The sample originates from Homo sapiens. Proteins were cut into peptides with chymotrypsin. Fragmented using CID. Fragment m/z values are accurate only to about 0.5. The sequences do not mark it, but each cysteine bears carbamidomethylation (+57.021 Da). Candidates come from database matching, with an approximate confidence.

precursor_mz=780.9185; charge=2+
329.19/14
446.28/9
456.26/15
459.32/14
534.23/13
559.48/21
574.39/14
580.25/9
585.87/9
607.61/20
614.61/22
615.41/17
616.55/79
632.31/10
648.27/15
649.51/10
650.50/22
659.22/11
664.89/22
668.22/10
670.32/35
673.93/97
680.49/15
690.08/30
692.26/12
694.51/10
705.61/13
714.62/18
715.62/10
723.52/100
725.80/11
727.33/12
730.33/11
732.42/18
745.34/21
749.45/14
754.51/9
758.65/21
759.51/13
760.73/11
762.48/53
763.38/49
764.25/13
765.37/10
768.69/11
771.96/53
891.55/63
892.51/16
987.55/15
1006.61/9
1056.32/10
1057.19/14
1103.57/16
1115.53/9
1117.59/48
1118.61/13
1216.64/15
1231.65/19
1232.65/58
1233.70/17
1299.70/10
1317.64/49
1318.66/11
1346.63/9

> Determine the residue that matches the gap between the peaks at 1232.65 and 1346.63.
A difference of 113.98 is observed; it matches asparagine (N), residue mass 114.04.

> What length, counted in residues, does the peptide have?
Residues: 14.

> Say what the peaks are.
y4 446.28
y5 +K 574.39
y8 +GFI 891.55
y9 +D 1006.61
y11 +PE 1232.65
y12 +N 1346.63
y12^2 673.93
b3 +TIN 329.19
b6 +PED 670.32
b7 +G 727.33
b9 +FI 987.55
b10 +K 1115.53
b11 +T 1216.64
b12 +T 1317.64
b13^2 +K 723.52
b12-H2O 1299.70
parent-H2O^2 771.96
y8 isotope 892.51
y11 isotope 1233.70
b12 isotope 1318.66

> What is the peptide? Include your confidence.
TINPEDGFIKTTKP (prob. 99%)

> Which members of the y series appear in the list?
y4, y5, y8, y9, y11 and y12.

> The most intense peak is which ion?
For m/z 723.52, the assignment is b13^2: the first 13 residues (TINPEDGFIKTTK), charge 2+.

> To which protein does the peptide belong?
Cadherin-11 (CDH11, P55287), residues 432 to 445.

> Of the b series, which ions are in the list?
b3, b6, b7, b9, b10, b11, b12 and b13.